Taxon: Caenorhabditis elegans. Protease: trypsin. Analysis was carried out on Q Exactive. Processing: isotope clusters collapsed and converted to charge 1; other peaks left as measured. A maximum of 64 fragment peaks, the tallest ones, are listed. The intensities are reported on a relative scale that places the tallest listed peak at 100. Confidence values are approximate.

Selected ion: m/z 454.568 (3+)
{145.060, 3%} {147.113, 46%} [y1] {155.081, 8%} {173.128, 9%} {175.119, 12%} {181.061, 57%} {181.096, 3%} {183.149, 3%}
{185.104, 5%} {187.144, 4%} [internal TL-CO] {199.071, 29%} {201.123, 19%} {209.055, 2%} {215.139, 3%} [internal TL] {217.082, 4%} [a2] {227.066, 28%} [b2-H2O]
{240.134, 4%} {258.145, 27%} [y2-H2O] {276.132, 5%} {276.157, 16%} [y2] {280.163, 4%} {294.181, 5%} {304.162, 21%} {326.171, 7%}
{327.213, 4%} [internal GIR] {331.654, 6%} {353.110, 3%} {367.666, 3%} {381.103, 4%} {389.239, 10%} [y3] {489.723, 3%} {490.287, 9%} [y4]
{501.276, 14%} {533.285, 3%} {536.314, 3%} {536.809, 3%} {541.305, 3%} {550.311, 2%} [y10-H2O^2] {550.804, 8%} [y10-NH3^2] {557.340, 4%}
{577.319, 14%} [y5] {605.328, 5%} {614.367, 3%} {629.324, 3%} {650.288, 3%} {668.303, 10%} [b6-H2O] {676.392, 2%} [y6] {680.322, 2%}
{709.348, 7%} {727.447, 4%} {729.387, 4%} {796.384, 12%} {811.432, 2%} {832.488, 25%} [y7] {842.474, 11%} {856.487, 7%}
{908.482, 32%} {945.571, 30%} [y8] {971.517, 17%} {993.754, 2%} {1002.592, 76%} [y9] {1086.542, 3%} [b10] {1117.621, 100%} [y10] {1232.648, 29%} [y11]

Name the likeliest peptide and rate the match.
EDN(+0.98)GIRVSTLEK, near certain, 98%